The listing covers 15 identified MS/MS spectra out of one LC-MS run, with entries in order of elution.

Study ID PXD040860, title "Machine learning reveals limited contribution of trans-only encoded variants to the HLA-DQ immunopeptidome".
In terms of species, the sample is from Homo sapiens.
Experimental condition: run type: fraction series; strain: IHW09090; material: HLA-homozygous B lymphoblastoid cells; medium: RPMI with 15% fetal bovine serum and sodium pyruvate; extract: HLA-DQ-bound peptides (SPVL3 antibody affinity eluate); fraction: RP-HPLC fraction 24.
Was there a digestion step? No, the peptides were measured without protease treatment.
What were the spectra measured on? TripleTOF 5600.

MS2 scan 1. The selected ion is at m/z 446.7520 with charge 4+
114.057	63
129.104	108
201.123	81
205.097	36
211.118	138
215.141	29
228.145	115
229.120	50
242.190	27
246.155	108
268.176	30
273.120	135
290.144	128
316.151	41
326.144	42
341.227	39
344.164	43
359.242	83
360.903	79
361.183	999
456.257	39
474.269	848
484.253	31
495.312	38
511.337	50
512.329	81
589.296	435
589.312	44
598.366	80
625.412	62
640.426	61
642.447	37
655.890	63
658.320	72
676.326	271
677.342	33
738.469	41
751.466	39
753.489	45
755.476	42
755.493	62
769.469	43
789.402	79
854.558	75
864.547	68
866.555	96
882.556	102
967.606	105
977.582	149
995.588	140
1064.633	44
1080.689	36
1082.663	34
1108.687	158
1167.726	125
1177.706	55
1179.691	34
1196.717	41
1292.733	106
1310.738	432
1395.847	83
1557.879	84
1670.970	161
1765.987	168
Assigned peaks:
m/z 114.057: b1+
m/z 201.123: internal-LS
m/z 228.145: internal-AR
m/z 229.120: y4-NH3++
m/z 273.120: y2-NH3+
m/z 290.144: y2+
m/z 316.151: internal-LSD
m/z 361.183: y3+
m/z 456.257: y4-H2O+
m/z 474.269: y4+
m/z 511.337: b4+
m/z 512.329: internal-KRIN
m/z 589.296: y5+
m/z 598.366: b10++
m/z 658.320: y6-H2O+
m/z 676.326: y6+
m/z 738.469: b6+
m/z 789.402: y7+
m/z 866.555: b7+
m/z 967.606: a8+
m/z 977.582: b8-H2O+
m/z 995.588: b8+
m/z 1080.689: a9+
m/z 1108.687: b9+
m/z 1177.706: b10-H2O+
m/z 1292.733: b11-H2O+
m/z 1310.738: b11+
m/z 1557.879: y13+
m/z 1670.970: y14+
Shortlist:
1. [+42.0106]-ALKRINKELSDLARD: 90%
Formula: C76H134N24O25
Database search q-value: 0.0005

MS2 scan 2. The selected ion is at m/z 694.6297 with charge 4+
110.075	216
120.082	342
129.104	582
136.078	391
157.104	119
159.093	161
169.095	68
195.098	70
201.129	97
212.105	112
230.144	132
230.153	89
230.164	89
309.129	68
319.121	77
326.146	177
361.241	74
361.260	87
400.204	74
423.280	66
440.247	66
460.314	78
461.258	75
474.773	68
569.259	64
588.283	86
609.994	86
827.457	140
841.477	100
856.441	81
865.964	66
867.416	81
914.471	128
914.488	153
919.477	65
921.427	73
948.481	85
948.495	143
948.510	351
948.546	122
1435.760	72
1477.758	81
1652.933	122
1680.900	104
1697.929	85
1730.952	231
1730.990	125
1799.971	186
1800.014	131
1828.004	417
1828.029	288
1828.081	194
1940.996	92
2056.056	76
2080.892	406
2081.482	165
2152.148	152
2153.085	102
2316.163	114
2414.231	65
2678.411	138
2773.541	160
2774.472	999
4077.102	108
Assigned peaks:
m/z 120.082: F immonium
m/z 136.078: Y immonium
m/z 159.093: W immonium
m/z 326.146: internal-PNN
m/z 361.241: y3+
m/z 460.314: y4+
m/z 609.994: b16+++
m/z 914.488: b16++
m/z 948.510: y8+
m/z 1680.900: b15+
m/z 2153.085: b19+
m/z 2316.163: b20+
m/z 2678.411: y23+
Shortlist:
1. PSGWWTGRLRGKQGLFPNNYVTKI: 90%
Formula: C129H195N37O32
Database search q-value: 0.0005

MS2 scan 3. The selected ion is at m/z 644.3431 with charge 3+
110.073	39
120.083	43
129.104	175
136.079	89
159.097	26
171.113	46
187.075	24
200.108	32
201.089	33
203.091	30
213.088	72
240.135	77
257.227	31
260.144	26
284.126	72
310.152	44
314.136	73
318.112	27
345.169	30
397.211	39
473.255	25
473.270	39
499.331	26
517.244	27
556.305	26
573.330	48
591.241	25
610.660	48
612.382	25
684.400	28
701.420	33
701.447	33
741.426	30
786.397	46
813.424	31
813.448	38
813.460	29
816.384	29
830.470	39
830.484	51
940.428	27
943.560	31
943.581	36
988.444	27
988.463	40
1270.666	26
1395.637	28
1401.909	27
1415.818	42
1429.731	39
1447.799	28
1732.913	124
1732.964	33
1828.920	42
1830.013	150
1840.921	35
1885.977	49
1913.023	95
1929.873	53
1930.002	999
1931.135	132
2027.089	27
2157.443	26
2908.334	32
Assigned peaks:
m/z 171.113: a2+
m/z 201.089: y2-NH3+
m/z 314.136: b3+
m/z 556.305: y5-NH3+
m/z 573.330: y5+
m/z 610.660: y17+++
m/z 684.400: y6-NH3+
m/z 701.420: y6+
m/z 786.397: b8+
m/z 813.448: y7-NH3+
m/z 830.470: y7+
m/z 943.560: y8+
m/z 988.463: b10+
m/z 1270.666: y12-NH3+
m/z 1415.818: y13+
m/z 1732.913: y16+
Shortlist:
1. TPDAMKAAMALEKKLNQA: 90%
Formula: C82H143N23O26S2
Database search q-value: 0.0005

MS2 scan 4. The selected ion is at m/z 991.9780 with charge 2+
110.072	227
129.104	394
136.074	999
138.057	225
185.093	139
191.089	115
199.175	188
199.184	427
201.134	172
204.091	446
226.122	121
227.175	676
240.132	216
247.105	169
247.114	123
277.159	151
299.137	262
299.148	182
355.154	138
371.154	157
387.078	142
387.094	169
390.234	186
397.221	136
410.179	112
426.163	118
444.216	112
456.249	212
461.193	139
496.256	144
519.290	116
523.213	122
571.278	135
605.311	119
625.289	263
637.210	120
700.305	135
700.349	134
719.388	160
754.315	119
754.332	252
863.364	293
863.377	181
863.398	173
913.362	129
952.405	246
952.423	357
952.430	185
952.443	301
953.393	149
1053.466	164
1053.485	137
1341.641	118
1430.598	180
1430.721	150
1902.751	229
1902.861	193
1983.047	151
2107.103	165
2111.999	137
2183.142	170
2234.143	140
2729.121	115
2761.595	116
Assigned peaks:
m/z 136.074: Y immonium
m/z 199.184: a2+
m/z 227.175: b2+
m/z 390.234: b3+
m/z 625.289: y5+
m/z 754.332: y6+
m/z 952.423: y8+
m/z 1053.466: y9+
Shortlist:
1. LLYYTEFTPTEKDEYA: 90%
Formula: C93H131N17O31
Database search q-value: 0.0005

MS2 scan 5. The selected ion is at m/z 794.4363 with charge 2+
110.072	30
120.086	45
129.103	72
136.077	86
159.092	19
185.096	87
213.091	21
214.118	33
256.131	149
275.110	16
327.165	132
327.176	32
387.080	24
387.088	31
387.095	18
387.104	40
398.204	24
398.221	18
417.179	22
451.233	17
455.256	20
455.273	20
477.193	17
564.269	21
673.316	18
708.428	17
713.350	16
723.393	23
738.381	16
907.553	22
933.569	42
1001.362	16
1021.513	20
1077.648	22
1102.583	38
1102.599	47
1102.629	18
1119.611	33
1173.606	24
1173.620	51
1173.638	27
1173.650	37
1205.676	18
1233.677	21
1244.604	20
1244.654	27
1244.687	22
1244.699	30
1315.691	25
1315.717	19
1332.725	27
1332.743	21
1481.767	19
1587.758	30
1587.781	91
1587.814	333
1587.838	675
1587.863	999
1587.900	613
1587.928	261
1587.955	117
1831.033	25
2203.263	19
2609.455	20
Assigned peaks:
m/z 136.077: Y immonium
m/z 256.131: b3+
m/z 327.165: b4+
m/z 398.204: b5+
m/z 451.233: b6-H2O+
m/z 933.569: y8+
m/z 1021.513: b11-NH3+
m/z 1102.599: y10-NH3+
m/z 1119.611: y10+
m/z 1173.638: y11-NH3+
m/z 1233.677: b13-NH3+
m/z 1244.687: y12-NH3+
m/z 1315.717: y13-NH3+
m/z 1332.743: y13+
m/z 1587.863: parent+
Shortlist:
1. [+42.0106]-AAAAAAGEARRVLVYG: 90%
Formula: C69H114N22O21
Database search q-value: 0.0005

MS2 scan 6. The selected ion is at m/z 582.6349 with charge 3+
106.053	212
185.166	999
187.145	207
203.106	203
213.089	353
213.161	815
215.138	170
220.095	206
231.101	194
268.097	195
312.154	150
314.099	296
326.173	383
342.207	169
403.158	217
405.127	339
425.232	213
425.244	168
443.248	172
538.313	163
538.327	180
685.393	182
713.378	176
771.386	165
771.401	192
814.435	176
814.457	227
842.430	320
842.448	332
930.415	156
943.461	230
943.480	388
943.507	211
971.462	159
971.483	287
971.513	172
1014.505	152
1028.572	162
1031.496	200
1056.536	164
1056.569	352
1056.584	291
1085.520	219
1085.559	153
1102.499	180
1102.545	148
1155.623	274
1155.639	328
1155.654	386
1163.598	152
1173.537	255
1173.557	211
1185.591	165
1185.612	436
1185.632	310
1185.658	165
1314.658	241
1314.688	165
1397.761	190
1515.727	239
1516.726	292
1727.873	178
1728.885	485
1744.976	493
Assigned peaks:
m/z 185.166: a2+
m/z 213.161: b2+
m/z 220.095: y2+
m/z 342.207: b3+
m/z 425.244: b4-H2O+
m/z 443.248: b4+
m/z 538.327: b5-H2O+
m/z 930.415: y8-NH3+
m/z 1102.499: y10-NH3+
m/z 1155.639: b11+
m/z 1173.537: y11-NH3+
m/z 1397.761: b13+
m/z 1515.727: y14-H2O+
m/z 1516.726: y14-NH3+
Shortlist:
1. LVETIAATAREIEENS: 90%
Formula: C73H124N20O29
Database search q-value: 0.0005

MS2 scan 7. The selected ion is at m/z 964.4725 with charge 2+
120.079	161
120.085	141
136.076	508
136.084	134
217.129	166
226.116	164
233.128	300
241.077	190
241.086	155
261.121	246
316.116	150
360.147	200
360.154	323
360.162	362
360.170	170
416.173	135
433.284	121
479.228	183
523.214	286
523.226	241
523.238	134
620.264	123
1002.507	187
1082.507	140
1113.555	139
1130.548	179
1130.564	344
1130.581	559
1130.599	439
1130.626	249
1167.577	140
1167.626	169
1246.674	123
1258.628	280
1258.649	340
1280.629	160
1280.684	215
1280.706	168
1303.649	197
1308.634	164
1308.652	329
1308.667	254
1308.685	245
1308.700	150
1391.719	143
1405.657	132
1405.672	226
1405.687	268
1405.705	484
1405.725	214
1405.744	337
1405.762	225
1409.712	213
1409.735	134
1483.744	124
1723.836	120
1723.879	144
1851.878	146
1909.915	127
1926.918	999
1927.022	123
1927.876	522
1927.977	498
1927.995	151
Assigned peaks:
m/z 120.079: F immonium
m/z 136.076: Y immonium
m/z 233.128: a2+
m/z 261.121: b2+
m/z 316.116: y3-H2O+
m/z 360.154: internal-PFD
m/z 416.173: internal-TGQE
m/z 523.214: b4+
m/z 620.264: y6+
m/z 1002.507: y9+
m/z 1082.507: b9+
m/z 1113.555: y11-NH3+
m/z 1130.581: y11+
m/z 1258.649: y12+
m/z 1308.667: b11+
m/z 1391.719: b12-H2O+
m/z 1405.705: y13+
m/z 1409.712: b12+
m/z 1723.836: b15+
Shortlist:
1. YPFDFQGARIITGQEEG: 99%
Formula: C87H126N22O28
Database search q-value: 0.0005

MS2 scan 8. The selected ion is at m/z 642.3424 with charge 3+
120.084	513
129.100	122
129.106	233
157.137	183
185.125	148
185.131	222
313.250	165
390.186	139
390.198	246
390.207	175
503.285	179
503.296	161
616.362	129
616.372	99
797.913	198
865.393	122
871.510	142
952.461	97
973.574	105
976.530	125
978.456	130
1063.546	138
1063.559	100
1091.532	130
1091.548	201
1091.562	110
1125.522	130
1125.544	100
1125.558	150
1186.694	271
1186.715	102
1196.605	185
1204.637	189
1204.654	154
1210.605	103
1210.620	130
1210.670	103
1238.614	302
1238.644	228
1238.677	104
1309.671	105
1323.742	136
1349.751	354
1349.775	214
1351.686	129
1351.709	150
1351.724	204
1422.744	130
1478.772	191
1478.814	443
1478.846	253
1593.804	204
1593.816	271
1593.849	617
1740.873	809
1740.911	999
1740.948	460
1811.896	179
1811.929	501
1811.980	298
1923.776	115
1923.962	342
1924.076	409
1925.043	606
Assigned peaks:
m/z 185.131: b2+
m/z 390.198: y3+
m/z 503.285: y4+
m/z 616.362: y5+
m/z 952.461: b8+
m/z 973.574: y8+
m/z 1186.694: y10+
m/z 1309.671: b11+
m/z 1349.751: y11+
m/z 1422.744: b12+
m/z 1478.814: y12+
m/z 1593.816: y13+
m/z 1740.911: y14+
m/z 1811.929: y15+
Shortlist:
1. LAFDEYGRPFLIIKDQ: 99%
Formula: C91H137N21O25
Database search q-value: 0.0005

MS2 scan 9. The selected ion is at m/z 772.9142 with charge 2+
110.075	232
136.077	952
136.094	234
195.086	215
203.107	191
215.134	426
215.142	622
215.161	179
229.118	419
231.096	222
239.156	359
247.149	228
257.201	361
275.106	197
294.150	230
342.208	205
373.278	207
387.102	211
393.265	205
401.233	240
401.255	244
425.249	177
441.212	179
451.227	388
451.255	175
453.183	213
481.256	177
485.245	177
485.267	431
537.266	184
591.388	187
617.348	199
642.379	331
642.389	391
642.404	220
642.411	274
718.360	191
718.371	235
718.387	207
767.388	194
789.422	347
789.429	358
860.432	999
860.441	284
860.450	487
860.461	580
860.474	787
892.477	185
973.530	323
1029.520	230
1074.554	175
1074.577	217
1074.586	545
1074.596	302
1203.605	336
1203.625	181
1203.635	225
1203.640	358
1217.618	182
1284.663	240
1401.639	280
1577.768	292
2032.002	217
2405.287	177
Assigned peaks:
m/z 215.142: a2+
m/z 342.208: b3+
m/z 718.371: y6+
m/z 789.422: y7+
m/z 860.450: y8+
m/z 973.530: y9+
m/z 1074.577: y10+
m/z 1203.625: y11+
m/z 1284.663: b12+
Shortlist:
1. ELVETIAATAREIE: 90%
Formula: C66H113N17O25
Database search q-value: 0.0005

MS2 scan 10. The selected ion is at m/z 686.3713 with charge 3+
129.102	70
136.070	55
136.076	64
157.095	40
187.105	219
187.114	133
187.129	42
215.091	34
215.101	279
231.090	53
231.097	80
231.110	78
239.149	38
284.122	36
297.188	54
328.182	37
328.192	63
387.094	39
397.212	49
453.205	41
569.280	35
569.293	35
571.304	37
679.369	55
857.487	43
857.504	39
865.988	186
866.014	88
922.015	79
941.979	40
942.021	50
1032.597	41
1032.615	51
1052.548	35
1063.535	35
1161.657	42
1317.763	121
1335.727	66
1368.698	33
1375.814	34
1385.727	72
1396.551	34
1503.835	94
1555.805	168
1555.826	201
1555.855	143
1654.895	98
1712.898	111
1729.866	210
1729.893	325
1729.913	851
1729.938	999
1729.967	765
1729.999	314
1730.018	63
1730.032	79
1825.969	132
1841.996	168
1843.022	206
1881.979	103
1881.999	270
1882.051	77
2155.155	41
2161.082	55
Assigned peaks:
m/z 136.076: Y immonium
m/z 157.095: y2-H2O+
m/z 187.105: a2+
m/z 215.101: b2+
m/z 328.182: b3+
m/z 922.015: y17++
m/z 942.021: b17++
m/z 1032.615: y10+
m/z 1161.657: y11+
m/z 1317.763: y12+
m/z 1503.835: y14+
m/z 1712.898: b15+
m/z 1729.913: y16+
m/z 1825.969: b16+
m/z 1843.022: y17+
Shortlist:
1. DVIPEADREGVIRYVIGVG: 99%
Formula: C91H149N25O29
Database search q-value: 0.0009

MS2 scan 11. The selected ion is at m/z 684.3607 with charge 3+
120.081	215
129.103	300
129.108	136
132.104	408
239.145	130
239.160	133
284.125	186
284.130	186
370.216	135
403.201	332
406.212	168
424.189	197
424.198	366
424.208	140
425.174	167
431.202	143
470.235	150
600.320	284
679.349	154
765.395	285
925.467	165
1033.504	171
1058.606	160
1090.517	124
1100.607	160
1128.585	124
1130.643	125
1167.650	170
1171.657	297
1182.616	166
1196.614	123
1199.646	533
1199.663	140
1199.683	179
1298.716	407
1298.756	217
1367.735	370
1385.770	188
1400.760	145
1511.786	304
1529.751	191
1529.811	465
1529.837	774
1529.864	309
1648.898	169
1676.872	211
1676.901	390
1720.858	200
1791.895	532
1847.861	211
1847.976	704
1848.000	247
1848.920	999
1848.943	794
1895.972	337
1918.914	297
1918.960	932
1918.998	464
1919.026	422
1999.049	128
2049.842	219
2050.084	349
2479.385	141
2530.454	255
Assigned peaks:
m/z 120.081: F immonium
m/z 132.104: y1+
m/z 284.125: b3+
m/z 370.216: internal-ARAA
m/z 600.320: b12++
m/z 765.395: b16++
m/z 1171.657: a12+
m/z 1182.616: b12-NH3+
m/z 1199.646: b12+
m/z 1298.716: b13+
m/z 1367.735: b14-H2O+
m/z 1385.770: b14+
m/z 1511.786: b16-H2O+
m/z 1529.811: b16+
m/z 1676.872: b17+
m/z 1791.895: b18+
m/z 1848.920: b19+
Shortlist:
1. APDFSKLARAAAVSSGFDGAI: 90%
Formula: C91H143N25O29
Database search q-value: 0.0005

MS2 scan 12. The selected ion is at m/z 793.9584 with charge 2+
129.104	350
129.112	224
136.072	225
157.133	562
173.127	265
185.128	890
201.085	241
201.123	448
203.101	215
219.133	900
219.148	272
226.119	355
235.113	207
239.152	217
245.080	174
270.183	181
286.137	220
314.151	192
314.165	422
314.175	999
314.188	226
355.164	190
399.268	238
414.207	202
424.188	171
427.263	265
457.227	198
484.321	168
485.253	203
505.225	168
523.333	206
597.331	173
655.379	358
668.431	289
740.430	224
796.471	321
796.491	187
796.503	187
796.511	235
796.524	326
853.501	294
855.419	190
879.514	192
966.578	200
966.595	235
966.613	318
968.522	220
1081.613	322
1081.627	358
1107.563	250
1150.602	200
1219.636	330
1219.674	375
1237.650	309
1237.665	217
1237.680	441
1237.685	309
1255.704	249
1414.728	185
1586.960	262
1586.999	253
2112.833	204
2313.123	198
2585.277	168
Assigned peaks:
m/z 157.133: a2+
m/z 185.128: b2+
m/z 201.123: y2-H2O+
m/z 219.133: y2+
m/z 286.137: internal-GLD
m/z 314.175: b3+
m/z 427.263: b4+
m/z 668.431: b6+
m/z 796.491: b7+
m/z 853.501: b8+
m/z 966.595: b9+
m/z 1081.627: b10+
m/z 1237.680: b12-H2O+
m/z 1255.704: b12+
Shortlist:
1. IAEIKIQGLDSSLSL: 99%
Formula: C70H123N17O24
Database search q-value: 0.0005

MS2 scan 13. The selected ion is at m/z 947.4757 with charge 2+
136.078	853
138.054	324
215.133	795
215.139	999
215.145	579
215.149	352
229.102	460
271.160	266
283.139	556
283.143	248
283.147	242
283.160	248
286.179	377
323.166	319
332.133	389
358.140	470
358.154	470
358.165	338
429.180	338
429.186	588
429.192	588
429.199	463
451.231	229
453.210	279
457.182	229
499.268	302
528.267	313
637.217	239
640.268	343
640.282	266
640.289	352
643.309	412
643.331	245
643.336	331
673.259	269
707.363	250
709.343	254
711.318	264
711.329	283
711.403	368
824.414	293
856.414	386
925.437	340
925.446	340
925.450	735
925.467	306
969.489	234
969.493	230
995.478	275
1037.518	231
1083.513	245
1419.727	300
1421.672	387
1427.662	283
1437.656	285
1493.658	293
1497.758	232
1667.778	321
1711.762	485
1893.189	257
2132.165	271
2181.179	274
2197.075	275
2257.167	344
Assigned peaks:
m/z 215.139: y2+
m/z 286.179: y3+
m/z 358.165: b3+
m/z 528.267: b5+
m/z 643.309: y6+
m/z 856.414: b9+
m/z 925.446: y9+
m/z 969.489: b10+
Shortlist:
1. DEIGLDAAALPGQPMEAPV: 90%
Formula: C82H132N20O29S
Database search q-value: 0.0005

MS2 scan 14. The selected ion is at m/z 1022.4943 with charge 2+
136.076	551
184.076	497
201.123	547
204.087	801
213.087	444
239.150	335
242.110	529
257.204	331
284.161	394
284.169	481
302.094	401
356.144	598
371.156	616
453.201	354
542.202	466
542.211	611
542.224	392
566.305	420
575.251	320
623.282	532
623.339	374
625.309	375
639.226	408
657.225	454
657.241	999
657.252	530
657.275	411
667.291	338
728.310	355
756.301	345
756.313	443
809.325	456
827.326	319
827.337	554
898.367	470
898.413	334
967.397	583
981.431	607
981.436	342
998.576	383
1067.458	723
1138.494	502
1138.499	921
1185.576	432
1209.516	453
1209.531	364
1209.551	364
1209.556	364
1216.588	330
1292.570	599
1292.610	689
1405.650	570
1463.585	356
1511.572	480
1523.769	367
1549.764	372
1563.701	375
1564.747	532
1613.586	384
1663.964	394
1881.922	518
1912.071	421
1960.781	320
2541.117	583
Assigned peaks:
m/z 213.087: b2+
m/z 284.161: a3+
m/z 667.291: b6+
m/z 1067.458: b10+
m/z 1138.494: b11+
m/z 1209.531: b12+
m/z 1292.570: b13-H2O+
m/z 1405.650: b14-H2O+
Shortlist:
1. DPVPEEGEDVAATISATETL: 90%
Formula: C86H138N20O37
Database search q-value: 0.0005

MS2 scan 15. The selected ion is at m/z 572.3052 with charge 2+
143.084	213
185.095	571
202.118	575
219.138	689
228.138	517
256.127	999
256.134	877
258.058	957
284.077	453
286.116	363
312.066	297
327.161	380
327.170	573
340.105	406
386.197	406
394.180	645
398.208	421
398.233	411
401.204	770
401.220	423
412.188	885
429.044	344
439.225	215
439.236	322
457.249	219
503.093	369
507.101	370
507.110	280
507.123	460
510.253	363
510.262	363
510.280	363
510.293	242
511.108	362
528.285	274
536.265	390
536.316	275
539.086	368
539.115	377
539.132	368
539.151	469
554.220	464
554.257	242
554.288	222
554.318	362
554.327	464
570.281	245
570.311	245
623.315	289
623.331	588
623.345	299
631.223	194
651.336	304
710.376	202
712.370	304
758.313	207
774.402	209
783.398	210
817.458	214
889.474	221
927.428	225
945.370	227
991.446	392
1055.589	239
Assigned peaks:
m/z 185.095: b2+
m/z 219.138: y2+
m/z 228.138: a3+
m/z 256.127: b3+
m/z 327.170: b4+
m/z 398.208: b5+
m/z 570.281: b7+
m/z 623.315: b8-H2O+
m/z 712.370: b9+
m/z 783.398: b10+
m/z 817.458: y10+
Shortlist:
1. [+42.0106]-AAAAAATAAAAASI: 99%
Formula: C48H82N14O18
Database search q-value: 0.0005